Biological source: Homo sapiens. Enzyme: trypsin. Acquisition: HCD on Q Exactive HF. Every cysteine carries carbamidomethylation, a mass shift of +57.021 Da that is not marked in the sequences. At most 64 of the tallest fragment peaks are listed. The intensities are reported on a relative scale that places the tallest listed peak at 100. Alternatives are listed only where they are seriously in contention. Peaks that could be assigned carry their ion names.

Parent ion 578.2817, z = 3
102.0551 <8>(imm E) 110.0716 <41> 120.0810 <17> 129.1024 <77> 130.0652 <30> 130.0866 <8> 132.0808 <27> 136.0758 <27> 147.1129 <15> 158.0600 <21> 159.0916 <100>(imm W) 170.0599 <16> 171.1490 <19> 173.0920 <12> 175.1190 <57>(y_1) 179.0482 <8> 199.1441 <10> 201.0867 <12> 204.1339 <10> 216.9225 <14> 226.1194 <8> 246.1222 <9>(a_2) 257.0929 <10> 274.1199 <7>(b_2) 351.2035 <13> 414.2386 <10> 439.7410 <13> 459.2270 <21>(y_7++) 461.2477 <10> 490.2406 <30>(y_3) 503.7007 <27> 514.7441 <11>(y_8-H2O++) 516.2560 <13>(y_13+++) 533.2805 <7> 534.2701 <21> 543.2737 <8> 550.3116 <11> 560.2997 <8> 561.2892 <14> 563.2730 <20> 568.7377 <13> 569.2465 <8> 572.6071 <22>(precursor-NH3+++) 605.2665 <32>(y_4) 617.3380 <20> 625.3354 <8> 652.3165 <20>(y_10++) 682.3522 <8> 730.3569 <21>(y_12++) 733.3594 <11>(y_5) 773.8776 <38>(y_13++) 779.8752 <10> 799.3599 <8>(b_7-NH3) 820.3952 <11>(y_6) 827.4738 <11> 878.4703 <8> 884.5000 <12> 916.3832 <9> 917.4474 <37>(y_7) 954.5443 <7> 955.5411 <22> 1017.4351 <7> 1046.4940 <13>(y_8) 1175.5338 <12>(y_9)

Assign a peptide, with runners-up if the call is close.
WSGVKEEPSKDWER
How sure: almost certain, 99%